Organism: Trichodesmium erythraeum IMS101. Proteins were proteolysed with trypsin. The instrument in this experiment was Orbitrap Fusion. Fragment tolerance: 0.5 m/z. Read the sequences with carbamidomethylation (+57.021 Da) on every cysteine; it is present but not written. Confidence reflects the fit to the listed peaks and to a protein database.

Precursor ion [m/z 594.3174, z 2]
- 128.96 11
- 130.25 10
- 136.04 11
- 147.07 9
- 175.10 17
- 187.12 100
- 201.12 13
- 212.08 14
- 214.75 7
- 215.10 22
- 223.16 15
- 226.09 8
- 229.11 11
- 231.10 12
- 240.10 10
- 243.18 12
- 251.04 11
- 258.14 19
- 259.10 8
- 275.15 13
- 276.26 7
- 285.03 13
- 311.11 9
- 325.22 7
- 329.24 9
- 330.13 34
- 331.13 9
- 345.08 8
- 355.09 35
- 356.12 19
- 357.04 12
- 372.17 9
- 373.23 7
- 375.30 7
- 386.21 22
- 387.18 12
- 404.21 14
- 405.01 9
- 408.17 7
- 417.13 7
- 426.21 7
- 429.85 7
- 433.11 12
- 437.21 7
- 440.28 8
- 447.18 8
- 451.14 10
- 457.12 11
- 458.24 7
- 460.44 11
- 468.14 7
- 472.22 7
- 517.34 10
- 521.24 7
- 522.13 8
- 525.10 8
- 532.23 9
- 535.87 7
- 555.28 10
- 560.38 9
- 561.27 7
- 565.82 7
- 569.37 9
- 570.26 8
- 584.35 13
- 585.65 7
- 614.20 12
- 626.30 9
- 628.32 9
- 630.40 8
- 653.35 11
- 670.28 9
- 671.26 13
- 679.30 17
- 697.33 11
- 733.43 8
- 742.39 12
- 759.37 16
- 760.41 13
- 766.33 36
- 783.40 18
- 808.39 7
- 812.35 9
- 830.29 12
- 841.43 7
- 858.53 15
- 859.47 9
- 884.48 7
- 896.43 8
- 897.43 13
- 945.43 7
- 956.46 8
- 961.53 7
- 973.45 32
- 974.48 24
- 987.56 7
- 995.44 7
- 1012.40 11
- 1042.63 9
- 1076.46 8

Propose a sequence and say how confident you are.
TLDVNQIEQK (0.99)

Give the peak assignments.
187.12 = a2; 766.33 = b7-H2O; 330.13 = b3; 973.45 = y8; 974.48 = y8 iso1; 215.10 = b2; 386.21 = y3-H2O; 258.14 = y2-NH3; 759.37 = y6; 858.53 = y7; 404.21 = y3; 671.26 = b6; 275.15 = y2; 742.39 = y6-NH3; 653.35 = b6-H2O; 517.34 = y4; 859.47 = y7 iso1; 628.32 = y5-NH3; 147.07 = y1; 956.46 = y8-NH3; 896.43 = b8-NH3; 429.85 = y7++; 841.43 = y7-NH3

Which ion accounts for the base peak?
m/z 187.12: a2, the first 2 residues (TL), charge 1+, minus CO.

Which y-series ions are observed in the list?
y1, y2, y3, y4, y6, y7 and y8.

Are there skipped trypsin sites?
None present.

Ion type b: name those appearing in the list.
b2, b3 and b6.